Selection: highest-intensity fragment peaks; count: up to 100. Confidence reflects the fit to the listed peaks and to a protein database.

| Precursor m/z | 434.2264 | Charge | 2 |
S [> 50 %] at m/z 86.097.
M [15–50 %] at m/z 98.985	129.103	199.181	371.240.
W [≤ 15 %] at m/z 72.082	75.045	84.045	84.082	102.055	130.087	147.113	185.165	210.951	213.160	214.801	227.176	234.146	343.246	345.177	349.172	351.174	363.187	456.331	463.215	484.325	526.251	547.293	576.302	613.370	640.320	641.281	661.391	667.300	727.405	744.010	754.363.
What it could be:
#1 LLDYESK - 99%
Mods: none | Elemental formula: C39H62N8O14 | Monoisotopic mass: 866.4385 Da | Cleavages seen: 6 of 6 | Organism: Plasmodium falciparum | Neutral mass: 866.438 Da | Order taken from the database: none
Assigned peaks: {"84.045": "imm(E-H2O)", "84.082": "imm(K-NH3)", "86.097": "imm(L/I)", "102.055": "imm(E)", "129.103": "y1-H2O", "130.087": "y1-NH3", "147.113": "y1", "199.181": "a2", "227.176": "b2", "234.146": "y2", "345.177": "y3-H2O", "363.187": "y3", "526.251": "y4", "641.281": "y5", "754.363": "y6"}

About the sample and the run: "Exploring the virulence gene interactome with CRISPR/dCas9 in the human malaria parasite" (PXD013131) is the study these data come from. The material is from Plasmodium falciparum 3D7. Experimental condition: strain: 3D7. For digestion, trypsin was used. Instrument = Q Exactive HF-X; fragmentation = HCD.